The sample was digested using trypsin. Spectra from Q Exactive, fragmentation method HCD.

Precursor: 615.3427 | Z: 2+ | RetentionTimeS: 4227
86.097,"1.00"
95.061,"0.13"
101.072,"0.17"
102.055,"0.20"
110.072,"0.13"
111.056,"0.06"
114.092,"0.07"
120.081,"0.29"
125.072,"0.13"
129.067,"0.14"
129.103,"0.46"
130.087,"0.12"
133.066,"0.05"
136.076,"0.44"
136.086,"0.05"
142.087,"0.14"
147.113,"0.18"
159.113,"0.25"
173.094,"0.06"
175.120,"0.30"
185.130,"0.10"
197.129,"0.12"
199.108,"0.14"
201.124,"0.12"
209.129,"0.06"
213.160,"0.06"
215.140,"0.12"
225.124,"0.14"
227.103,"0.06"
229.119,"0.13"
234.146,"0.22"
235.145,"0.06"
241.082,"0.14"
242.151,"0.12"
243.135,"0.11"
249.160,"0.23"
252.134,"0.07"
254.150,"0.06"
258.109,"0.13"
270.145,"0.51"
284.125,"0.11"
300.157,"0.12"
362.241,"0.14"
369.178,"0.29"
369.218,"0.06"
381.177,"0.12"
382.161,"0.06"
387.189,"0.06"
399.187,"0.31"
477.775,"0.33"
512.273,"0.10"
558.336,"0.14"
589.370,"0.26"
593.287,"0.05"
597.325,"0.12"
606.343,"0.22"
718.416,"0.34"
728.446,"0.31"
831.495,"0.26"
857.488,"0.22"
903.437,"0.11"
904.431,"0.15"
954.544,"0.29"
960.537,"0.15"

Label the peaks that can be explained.
86.10: imm L/I
101.07: imm Q
102.06: imm E
114.09: a1
129.10: y1-H2O
130.09: y1-NH3
142.09: b1
147.11: y1
234.15: y2
242.15: a2
252.13: b2-H2O
258.11: internal-EGA
270.15: b2
300.16: internal-LEG
362.24: y3
381.18: b3-H2O
382.16: b3-NH3
399.19: b3
512.27: b4
589.37: y6
606.34: prec-H2O 2+
718.42: y7
831.50: y8
960.54: y9

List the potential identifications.
[Formyl]-LQELEGAVKSK, probability 85%